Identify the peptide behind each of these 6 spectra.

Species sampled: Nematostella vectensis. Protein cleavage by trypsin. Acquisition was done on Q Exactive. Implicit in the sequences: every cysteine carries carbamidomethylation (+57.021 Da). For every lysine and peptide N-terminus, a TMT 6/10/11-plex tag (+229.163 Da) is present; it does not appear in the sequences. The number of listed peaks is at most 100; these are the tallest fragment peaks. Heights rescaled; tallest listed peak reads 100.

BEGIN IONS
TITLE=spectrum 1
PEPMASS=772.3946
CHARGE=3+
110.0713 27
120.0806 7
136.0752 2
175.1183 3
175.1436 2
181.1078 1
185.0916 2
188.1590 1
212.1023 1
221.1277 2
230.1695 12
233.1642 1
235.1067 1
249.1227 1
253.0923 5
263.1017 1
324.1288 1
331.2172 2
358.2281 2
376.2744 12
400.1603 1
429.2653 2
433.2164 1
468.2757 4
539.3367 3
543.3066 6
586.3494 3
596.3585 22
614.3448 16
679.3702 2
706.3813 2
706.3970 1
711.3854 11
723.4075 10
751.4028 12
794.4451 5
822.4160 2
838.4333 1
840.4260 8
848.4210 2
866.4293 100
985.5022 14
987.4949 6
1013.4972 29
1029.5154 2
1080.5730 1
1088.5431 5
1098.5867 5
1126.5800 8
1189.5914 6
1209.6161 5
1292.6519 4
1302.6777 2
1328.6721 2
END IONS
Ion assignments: 376.2744 [y1]; 539.3367 [y2]; 596.3585 [y3]; 711.3854 [y4]; 840.4260 [y5]; 987.4949 [y6]; 1088.5431 [y7]; 1189.5914 [y8]; 1302.6777 [y9]; 358.2281 [b1]; 429.2653 [b2]; 543.3066 [b3]; 614.3448 [b4]; 751.4028 [b5]; 866.4293 [b6]; 1013.4972 [b7]; 1126.5800 [b8]; 1328.6721 [b10]; 822.4160 [y5-18]; 848.4210 [b6-18]; 1209.6161 [b9-18]; 586.3494 [a4]; 723.4075 [a5]; 838.4333 [a6]; 985.5022 [a7]; 1098.5867 [a8]; 221.1277 [TF-28 internal]; 235.1067 [DF-28 internal]; 249.1227 [TF internal]; 253.0923 [HD internal]; 263.1017 [DF internal]; 324.1288 [AHD internal]; 400.1603 [HDF internal]; 110.0713 [imm. H]; 120.0806 [imm. F]; 136.0752 [imm. Y]; 230.1695 [intact tag]
Best hit: QANAHDFITTFEDGYK
P(correct): 99%
Alternatives: none in contention
Formula: C99[13C]8H157N23[15N]2O32
Bond coverage: 15 of 15
Stretches of unproven order: none

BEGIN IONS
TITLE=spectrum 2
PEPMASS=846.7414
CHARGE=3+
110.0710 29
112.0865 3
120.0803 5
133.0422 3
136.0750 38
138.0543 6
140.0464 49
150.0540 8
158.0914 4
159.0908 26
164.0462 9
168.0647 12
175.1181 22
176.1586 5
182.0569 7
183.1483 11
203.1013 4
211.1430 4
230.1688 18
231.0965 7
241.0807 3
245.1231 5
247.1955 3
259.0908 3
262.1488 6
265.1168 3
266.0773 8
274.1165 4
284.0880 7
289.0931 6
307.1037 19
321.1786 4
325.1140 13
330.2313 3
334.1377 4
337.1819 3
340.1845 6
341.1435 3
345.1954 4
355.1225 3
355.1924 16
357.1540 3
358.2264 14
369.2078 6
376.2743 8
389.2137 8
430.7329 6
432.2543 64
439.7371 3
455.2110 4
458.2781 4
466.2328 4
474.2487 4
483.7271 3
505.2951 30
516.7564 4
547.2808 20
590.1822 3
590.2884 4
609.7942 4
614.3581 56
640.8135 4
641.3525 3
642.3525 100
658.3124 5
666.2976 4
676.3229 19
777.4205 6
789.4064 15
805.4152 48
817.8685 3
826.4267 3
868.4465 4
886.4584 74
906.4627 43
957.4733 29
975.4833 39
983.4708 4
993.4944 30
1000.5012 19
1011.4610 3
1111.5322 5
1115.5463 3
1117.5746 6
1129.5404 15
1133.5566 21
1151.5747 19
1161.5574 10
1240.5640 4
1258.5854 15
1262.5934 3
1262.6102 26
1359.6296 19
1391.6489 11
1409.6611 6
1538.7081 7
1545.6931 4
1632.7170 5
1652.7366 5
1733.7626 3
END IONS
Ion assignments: 175.1181 [y1]; 262.1488 [y2]; 432.2543 [y4]; 547.2808 [y5]; 676.3229 [y6]; 789.4064 [y7]; 886.4584 [y8]; 1000.5012 [y9]; 1129.5404 [y10]; 1258.5854 [y11]; 1359.6296 [y12]; 358.2264 [b1]; 505.2951 [b2]; 642.3525 [b3]; 805.4152 [b4]; 906.4627 [b5]; 993.4944 [b6]; 590.2884 [b7^2]; 640.8135 [b8^2]; 1409.6611 [b9]; 1538.7081 [b10]; 1652.7366 [b11]; 158.0914 [y1-17]; 245.1231 [y2-17]; 658.3124 [y6-18]; 868.4465 [y8-18]; 983.4708 [y9-17]; 1111.5322 [y10-18]; 1240.5640 [y11-18]; 975.4833 [b6-18]; 1161.5574 [b7-18]; 1262.6102 [b8-18]; 1391.6489 [b9-18]; 817.8685 [b11-18^2]; 330.2313 [a1]; 614.3581 [a3]; 777.4205 [a4]; 183.1483 [PL-28 internal]; 203.1013 [TE-28 internal]; 211.1430 [PL internal]; 231.0965 [TE internal]; 241.0807 [EE-18 internal]; 259.0908 [EE internal]; 265.1168 [YT internal]; 274.1165 [SW internal]; 340.1845 [PLE internal]; 341.1435 [ENP internal]; 455.2110 [PLED internal]; 110.0710 [imm. H]; 112.0865 [imm. R-17]; 120.0803 [imm. F]; 136.0750 [imm. Y]; 159.0908 [imm. W]; 230.1688 [intact tag]
Best hit: QFHYTSWTEENPLEDGLSR
P(correct): 99%
Alternatives: none in contention
Formula: C110[13C]4H165N28[15N]O37
Bond coverage: 17 of 18
Stretches of unproven order: G16-L17

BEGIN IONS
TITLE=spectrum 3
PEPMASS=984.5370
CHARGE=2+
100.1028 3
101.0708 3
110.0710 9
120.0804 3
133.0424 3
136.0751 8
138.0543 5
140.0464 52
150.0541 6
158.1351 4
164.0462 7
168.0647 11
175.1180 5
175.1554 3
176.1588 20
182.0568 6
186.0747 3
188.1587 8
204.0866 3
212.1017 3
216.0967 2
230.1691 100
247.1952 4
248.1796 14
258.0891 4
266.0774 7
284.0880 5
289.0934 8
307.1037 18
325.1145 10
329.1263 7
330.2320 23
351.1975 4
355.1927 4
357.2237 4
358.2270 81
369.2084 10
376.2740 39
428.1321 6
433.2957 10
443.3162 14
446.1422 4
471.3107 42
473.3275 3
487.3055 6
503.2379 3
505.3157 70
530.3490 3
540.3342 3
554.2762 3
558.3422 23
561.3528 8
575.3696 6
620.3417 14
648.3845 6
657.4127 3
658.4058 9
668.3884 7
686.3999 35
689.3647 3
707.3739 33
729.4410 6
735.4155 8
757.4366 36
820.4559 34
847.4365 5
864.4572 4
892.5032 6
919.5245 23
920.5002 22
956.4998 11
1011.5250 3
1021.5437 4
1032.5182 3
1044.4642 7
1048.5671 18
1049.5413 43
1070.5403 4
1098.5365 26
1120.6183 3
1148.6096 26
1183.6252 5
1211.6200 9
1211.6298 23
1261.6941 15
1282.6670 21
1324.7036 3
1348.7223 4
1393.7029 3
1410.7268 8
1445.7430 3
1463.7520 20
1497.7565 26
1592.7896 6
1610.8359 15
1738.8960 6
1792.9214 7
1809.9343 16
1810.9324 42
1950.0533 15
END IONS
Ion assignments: 376.2740 [y1]; 505.3157 [y2]; 620.3417 [y3]; 707.3739 [y4]; 820.4559 [y5]; 919.5245 [y6]; 1048.5671 [y7]; 1211.6298 [y8]; 1282.6670 [y9]; 1410.7268 [y10]; 1497.7565 [y11]; 1610.8359 [y12]; 358.2270 [b1]; 471.3107 [b2]; 558.3422 [b3]; 686.3999 [b4]; 757.4366 [b5]; 920.5002 [b6]; 1049.5413 [b7]; 1148.6096 [b8]; 1261.6941 [b9]; 1348.7223 [b10]; 1463.7520 [b11]; 1592.7896 [b12]; 487.3055 [y2-18]; 689.3647 [y4-18]; 1393.7029 [y10-17]; 540.3342 [b3-18]; 668.3884 [b4-18]; 1032.5182 [b7-17]; 1445.7430 [b11-18]; 330.2320 [a1]; 443.3162 [a2]; 530.3490 [a3]; 658.4058 [a4]; 729.4410 [a5]; 892.5032 [a6]; 1021.5437 [a7]; 1120.6183 [a8]; 216.0967 [SQ internal]; 101.0708 [imm. Q]; 136.0751 [imm. Y]; 230.1691 [intact tag]
Best hit: QISQAYEVLSDEK
P(correct): 99%
Alternatives: none in contention
Formula: C81[13C]8H144N18[15N]2O29
Bond coverage: 12 of 12
Stretches of unproven order: none

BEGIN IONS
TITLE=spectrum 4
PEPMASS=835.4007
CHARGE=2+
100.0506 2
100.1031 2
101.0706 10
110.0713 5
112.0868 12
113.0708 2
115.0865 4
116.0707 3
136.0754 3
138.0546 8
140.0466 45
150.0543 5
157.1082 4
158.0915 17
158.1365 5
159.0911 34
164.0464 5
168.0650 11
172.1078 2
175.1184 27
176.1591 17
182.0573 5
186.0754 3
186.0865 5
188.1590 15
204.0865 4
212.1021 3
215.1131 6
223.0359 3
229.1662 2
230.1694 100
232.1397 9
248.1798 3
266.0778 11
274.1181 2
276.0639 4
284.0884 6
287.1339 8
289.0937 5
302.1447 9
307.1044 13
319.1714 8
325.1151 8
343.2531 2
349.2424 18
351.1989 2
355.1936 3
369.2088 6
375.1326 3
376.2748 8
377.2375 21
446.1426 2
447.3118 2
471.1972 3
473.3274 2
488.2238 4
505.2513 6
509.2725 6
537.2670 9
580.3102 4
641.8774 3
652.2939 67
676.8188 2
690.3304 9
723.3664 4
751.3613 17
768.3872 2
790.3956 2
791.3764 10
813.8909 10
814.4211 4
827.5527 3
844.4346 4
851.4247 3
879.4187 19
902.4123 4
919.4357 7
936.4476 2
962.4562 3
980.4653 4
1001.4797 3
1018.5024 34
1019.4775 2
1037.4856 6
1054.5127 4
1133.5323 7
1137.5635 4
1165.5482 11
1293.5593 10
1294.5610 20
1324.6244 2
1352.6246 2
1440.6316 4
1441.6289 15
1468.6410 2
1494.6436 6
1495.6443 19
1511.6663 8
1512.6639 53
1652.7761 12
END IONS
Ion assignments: 175.1184 [y1]; 232.1397 [y2]; 319.1714 [y3]; 505.2513 [y4]; 690.3304 [y6]; 791.3764 [y7]; 919.4357 [y8]; 1018.5024 [y9]; 1133.5323 [y10]; 1293.5593 [y11]; 377.2375 [b1]; 537.2670 [b2]; 652.2939 [b3]; 751.3613 [b4]; 879.4187 [b5]; 980.4653 [b6]; 1037.4856 [b7]; 1165.5482 [b8]; 157.1082 [y1-18]; 158.0915 [y1-17]; 215.1131 [y2-17]; 302.1447 [y3-17]; 488.2238 [y4-17]; 902.4123 [y8-17]; 1001.4797 [y9-17]; 962.4562 [b6-18]; 1019.4775 [b7-18]; 349.2424 [a1]; 509.2725 [a2]; 723.3664 [a4]; 851.4247 [a5]; 186.0865 [GQ internal]; 274.1181 [WS internal]; 276.0639 [CD internal]; 287.1339 [QTG internal]; 375.1326 [CDV internal]; 101.0706 [imm. Q]; 112.0868 [imm. R-17]; 159.0911 [imm. W]; 230.1694 [intact tag]
Best hit: FCDVQTGQWSGR
P(correct): 99%
Alternatives: none in contention
Formula: C69[13C]4H109N20[15N]O22S
Bond coverage: 11 of 11
Stretches of unproven order: none

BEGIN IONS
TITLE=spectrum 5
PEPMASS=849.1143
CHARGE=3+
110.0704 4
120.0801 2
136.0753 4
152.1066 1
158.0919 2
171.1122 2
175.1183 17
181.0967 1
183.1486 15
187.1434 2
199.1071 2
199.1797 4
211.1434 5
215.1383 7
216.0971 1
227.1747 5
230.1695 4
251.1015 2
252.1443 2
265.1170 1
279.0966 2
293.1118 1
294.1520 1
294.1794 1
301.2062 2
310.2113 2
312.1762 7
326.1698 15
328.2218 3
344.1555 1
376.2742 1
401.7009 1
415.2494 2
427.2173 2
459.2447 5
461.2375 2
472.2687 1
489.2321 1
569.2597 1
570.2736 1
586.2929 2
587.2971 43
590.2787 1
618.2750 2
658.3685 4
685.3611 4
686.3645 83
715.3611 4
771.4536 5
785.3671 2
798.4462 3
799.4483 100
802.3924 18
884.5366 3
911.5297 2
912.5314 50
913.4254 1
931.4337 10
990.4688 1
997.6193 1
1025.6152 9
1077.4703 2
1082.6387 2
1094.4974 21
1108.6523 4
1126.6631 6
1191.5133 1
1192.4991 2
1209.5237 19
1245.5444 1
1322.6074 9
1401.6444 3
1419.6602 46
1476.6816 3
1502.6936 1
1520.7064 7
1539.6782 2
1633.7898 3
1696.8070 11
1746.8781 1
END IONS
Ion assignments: 175.1183 [y1]; 312.1762 [y2]; 459.2447 [y3]; 294.1520 [y4^2]; 715.3611 [y5]; 802.3924 [y6]; 401.7009 [y6^2]; 931.4337 [y7]; 1094.4974 [y8]; 1209.5237 [y9]; 1322.6074 [y10]; 1419.6602 [y11]; 1520.7064 [y12]; 1633.7898 [y13]; 1746.8781 [y14]; 301.2062 [b1]; 415.2494 [b2]; 472.2687 [b3]; 587.2971 [b4]; 686.3645 [b5]; 799.4483 [b6]; 912.5314 [b7]; 1025.6152 [b8]; 1126.6631 [b9]; 158.0919 [y1-17]; 785.3671 [y6-17]; 913.4254 [y7-18]; 1077.4703 [y8-17]; 1191.5133 [y9-18]; 1192.4991 [y9-17]; 1401.6444 [y11-18]; 1502.6936 [y12-18]; 570.2736 [b4-17]; 1108.6523 [b9-18]; 658.3685 [a5]; 771.4536 [a6]; 884.5366 [a7]; 997.6193 [a8]; 171.1122 [TP-28 internal]; 181.0967 [TP-18 internal]; 183.1486 [PL-28 internal]; 187.1434 [LT-28 internal]; 199.1071 [TP internal]; 199.1797 [IL-28 internal]; 211.1434 [PL internal]; 215.1383 [LT internal]; 216.0971 [SQ internal]; 227.1747 [IL internal]; 251.1015 [DY-28 internal]; 265.1170 [YE-28 internal]; 279.0966 [DY internal]; 293.1118 [YE internal]; 310.2113 [LLT-18 internal]; 326.1698 [PLD internal]; 328.2218 [LLT internal]; 344.1555 [SQQ internal]; 427.2173 [TPLD internal]; 489.2321 [PLDY internal]; 618.2750 [PLDYE internal]; 110.0704 [imm. H]; 120.0801 [imm. F]; 136.0753 [imm. Y]; 230.1695 [intact tag]
Best hit: ANGDVILLTPLDYESQQFHR
P(correct): 99%
Alternatives: none in contention
Formula: C111[13C]4H178N29[15N]O35
Bond coverage: 19 of 19
Stretches of unproven order: none

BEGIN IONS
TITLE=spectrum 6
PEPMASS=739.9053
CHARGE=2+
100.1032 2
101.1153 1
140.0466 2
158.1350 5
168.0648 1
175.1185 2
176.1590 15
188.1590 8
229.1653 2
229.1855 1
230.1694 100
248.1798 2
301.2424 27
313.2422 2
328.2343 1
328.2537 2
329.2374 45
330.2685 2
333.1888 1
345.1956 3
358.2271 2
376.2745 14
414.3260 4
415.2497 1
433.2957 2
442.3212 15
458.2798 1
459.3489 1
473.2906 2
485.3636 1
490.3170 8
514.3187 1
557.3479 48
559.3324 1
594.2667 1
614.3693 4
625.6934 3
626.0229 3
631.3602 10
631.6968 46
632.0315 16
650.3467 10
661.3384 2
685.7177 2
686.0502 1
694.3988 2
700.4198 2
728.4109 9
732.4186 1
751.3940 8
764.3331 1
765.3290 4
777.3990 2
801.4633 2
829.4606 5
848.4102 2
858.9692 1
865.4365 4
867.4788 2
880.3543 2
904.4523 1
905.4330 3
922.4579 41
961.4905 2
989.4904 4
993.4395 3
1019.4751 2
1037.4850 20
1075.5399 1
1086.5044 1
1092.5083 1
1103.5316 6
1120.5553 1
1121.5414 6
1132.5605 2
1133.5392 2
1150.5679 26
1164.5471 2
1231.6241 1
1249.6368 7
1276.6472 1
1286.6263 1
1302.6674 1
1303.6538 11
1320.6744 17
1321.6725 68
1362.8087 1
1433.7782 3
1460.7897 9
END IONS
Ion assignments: 376.2745 [y1]; 490.3170 [y2]; 650.3467 [y3]; 751.3940 [y4]; 865.4365 [y5]; 922.4579 [y6]; 1037.4850 [y7]; 1150.5679 [y8]; 329.2374 [b1]; 442.3212 [b2]; 557.3479 [b3]; 614.3693 [b4]; 728.4109 [b5]; 829.4606 [b6]; 989.4904 [b7]; 1103.5316 [b8]; 473.2906 [y2-17]; 848.4102 [y5-17]; 904.4523 [y6-18]; 905.4330 [y6-17]; 1019.4751 [y7-18]; 1132.5605 [y8-18]; 1133.5392 [y8-17]; 1086.5044 [b8-17]; 301.2424 [a1]; 414.3260 [a2]; 700.4198 [a5]; 801.4633 [a6]; 961.4905 [a7]; 1075.5399 [a8]; 230.1694 [intact tag]
Best hit: VIDGNTCNK
P(correct): 99%
Alternatives: none in contention
Formula: C56[13C]8H109N15[15N]2O20S
Bond coverage: 8 of 8
Stretches of unproven order: none